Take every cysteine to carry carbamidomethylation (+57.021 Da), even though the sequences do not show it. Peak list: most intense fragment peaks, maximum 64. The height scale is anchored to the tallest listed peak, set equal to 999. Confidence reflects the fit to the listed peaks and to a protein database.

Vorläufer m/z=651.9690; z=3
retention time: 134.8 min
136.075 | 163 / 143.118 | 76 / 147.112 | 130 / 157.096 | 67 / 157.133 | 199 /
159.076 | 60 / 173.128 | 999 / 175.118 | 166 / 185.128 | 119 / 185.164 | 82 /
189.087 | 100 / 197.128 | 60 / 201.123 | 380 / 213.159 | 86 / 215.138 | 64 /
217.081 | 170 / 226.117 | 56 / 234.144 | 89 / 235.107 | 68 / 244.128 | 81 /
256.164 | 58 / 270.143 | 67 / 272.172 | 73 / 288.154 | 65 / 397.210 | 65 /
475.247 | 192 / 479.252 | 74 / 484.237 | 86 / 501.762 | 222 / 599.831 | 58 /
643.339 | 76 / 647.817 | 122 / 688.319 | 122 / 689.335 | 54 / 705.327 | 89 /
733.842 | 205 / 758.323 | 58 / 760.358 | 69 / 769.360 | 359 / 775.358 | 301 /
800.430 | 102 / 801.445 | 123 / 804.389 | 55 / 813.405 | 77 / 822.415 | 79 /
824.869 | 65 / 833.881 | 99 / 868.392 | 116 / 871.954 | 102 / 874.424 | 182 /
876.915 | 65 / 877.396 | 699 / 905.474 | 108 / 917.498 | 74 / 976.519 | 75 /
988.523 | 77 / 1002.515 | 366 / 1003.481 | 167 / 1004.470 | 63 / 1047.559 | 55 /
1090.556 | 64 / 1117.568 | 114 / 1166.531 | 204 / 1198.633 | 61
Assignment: SLSEAGN(+0.98)KYEVSGFSYSK
Match confidence: 99%
Alternative assignments: -
Modifications: deamidation on N7
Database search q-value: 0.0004
Precursor neutral mass: 1952.885 Da
Residues whose order the peaks leave open: S1-L2, Y9-E10, G13-F14
Assigned peaks: 147.11: y1 | 234.14: y2 | 397.21: y3 | 484.24: y4 | 688.32: y6 | 775.36: y7 | 874.42: y8 | 1166.53: y10 | 647.82: y11++ | 705.33: y12++ | 733.84: y13++ | 769.36: y14++ | 833.88: y15++ | 877.40: y16++ | 201.12: b2 | 288.15: b3 | 760.36: y14-H2O++ | 824.87: y15-H2O++ | 868.39: y16-H2O++ | 270.14: b3-H2O | 173.13: a2 | 189.09: SE-CO internal | 217.08: SE internal | 235.11: FS internal | 244.13: N(+0.98)K internal | 136.08: imm. Y

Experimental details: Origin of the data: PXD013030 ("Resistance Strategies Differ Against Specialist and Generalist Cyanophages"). enzyme=trypsin. How were the spectra acquired? On Q Exactive, using HCD.